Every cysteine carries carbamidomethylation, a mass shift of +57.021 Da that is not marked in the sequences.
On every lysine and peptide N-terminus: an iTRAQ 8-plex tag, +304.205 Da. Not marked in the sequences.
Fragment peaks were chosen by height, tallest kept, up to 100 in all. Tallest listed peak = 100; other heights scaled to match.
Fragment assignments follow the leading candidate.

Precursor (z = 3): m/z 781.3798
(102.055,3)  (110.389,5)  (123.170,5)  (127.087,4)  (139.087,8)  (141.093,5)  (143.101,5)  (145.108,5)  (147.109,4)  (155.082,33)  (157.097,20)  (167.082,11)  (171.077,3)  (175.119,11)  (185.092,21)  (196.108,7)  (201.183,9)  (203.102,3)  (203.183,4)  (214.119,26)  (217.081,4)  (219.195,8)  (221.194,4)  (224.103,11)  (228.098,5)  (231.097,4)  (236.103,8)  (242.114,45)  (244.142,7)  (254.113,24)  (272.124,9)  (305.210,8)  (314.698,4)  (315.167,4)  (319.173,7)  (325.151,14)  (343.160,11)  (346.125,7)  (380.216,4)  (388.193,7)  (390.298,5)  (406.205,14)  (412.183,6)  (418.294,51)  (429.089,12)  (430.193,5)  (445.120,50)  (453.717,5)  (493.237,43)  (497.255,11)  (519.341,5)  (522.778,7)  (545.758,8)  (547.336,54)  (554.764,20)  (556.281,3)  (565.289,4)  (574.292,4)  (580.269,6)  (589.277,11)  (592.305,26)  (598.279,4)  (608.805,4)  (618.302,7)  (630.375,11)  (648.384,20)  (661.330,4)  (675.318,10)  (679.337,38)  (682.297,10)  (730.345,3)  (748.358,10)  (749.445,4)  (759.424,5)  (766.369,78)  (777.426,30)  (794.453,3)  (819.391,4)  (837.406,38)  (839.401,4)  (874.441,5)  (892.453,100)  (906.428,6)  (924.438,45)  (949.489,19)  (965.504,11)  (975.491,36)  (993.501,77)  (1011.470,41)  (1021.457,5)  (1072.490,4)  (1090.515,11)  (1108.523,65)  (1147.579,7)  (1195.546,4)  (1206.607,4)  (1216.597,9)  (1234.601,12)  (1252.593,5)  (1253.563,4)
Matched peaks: 175.119 y1+ +R, 319.173 y3+ +GS, 406.205 y4+ +S, 493.237 y5+ +S, 592.305 y6+ +V, 679.337 y7+ +S, 766.369 y8+ +S, 837.406 y9+ +A, 924.438 y10+ +S, 1011.470 y11+ +S, 1108.523 y12+ +P, 554.764 y12++, 1195.546 y13+ +S, 598.279 y13++, 675.318 y15++ +PG, 418.294 b1+ +L, 547.336 b2+ +E, 648.384 b3+ +T, 777.426 b4+ +E, 892.453 b5+ +D, 993.501 b6+ +T, 1147.579 b8+ +PG, 1234.601 b9+ +S, 244.142 y2-H2O+, 388.193 y4-H2O+, 574.292 y6-H2O+, 661.330 y7-H2O+, 748.358 y8-H2O+, 819.391 y9-H2O+, 906.428 y10-H2O+, 453.717 y10-H2O++, 545.758 y12-H2O++, 589.277 y13-H2O++, 630.375 b3-H2O+, 759.424 b4-H2O+, 874.441 b5-H2O+, 975.491 b6-H2O+, 1216.597 b9-H2O+, 390.298 a1+, 519.341 a2+, 749.445 a4+, 965.504 a6+, 1206.607 a9+, 127.087 int. PG-CO, 155.082 int. PG, 157.097 int. SP-CO, 167.082 int. SP-H2O, 185.092 int. SP, 203.102 int. ET-CO, 217.081 int. DT, 224.103 int. PGS-H2O, 231.097 int. ET, 242.114 int. PGS, 254.113 int. SPS-H2O, 272.124 int. SPS, 343.160 int. TPGS, 346.125 int. TED, 430.193 int. PSSAS, 102.055 imm(E), 305.210 intact tag
ID: LETEDTPGSPSSASSVSSGSR
Confidence: 99%
Other candidates: none found
PTMs: only the fixed ones
Molecular formula: C87[13C]7H156N27[15N]O41
Calculated mass: 2341.1188 Da
Precursor mass error: -0.5 ppm
Bond coverage: 18 of 20
Measured neutral mass: 2341.118 Da

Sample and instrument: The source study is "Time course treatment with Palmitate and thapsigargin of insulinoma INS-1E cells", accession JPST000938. The sample was sourced from Rattus rattus. Sample details: material: INS-1E insulinoma cells; strain: INS-1E. enzyme=trypsin. The instrument was LTQ Orbitrap Velos, and the fragmentation method was HCD.